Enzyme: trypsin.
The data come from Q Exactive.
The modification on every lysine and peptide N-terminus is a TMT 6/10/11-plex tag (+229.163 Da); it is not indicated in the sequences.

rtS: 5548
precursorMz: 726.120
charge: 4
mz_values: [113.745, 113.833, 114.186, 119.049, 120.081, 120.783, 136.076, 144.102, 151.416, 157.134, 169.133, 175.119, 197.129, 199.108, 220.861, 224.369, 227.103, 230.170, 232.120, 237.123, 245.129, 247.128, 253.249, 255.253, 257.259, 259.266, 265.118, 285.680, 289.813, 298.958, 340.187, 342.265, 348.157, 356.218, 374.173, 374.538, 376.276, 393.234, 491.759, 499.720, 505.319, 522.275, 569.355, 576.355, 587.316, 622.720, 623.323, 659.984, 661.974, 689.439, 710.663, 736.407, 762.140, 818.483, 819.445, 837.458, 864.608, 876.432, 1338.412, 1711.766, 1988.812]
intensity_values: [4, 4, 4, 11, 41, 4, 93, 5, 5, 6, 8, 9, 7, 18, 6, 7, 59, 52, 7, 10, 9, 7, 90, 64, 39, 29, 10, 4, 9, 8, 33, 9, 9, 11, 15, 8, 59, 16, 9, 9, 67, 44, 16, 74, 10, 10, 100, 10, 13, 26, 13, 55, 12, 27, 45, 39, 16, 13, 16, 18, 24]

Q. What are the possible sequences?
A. YETITYTSDYFPELMELAEK
Estimated confidence: high

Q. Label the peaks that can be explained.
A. Imm-F = 120.081 | Imm-Y = 136.076 | internal PE-CO = 199.108 | internal PE = 227.103 | intact tag = 230.170 | internal TY-CO = 237.123 | internal FP = 245.129 | internal TY = 265.118 | internal PEL = 340.187 | internal FPE = 374.173 | y1 = 376.276 | b1 = 393.234 | y2 = 505.319 | b2 = 522.275 | y3 = 576.355 | b3 = 623.323 | y4 = 689.439 | b4 = 736.407 | y5 = 818.483 | b5-H2O = 819.445 | b5 = 837.458

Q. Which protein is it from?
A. glutamate--tRNA ligase (KIW84_064246, A0A9D4WDU0, Pisum sativum), residues 290 to 309.

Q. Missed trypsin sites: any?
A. The peptide contains none.

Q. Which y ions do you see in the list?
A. y1, y2, y3, y4 and y5.

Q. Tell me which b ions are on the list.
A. b1, b2, b3, b4 and b5.